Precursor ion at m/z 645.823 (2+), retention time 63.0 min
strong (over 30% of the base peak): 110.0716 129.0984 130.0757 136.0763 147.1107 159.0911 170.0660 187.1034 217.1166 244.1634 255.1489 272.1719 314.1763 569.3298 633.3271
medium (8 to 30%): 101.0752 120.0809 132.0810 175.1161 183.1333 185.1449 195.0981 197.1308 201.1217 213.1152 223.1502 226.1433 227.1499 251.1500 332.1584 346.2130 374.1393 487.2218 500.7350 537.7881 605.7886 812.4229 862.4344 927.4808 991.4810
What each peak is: 147.1107: y1+ | 159.0911: imm W | 272.1719: a2+ | 374.1393: PM(+15.99)E internal | 487.2218: PM(+15.99)EI internal | 569.3298: y5-CH4SO+ | 633.3271: y5+ | 862.4344: y7+ | 927.4808: y8-CH4SO+ | 991.4810: y8+
Proposed sequence: WIETQPM(+15.99)EIK
Est. probability: 0.90
Chemical formula: C58H91N13O18S | Cleavages seen: 4 of 9 | Neutral mass: 1289.631 Da

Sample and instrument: The sample was taken from Campylobacter jejuni subsp. jejuni 81116. The sample: strain: 81116; genome: CP000814; material: cells; extract: periplasmic proteins (osmotic shock, TCA precipitation); medium: BHI with 5% fetal bovine serum; time: 16-18 h; setting: microaerobic, 37 °C. Enzymatic digestion was performed using trypsin. The instrument used was Q Exactive.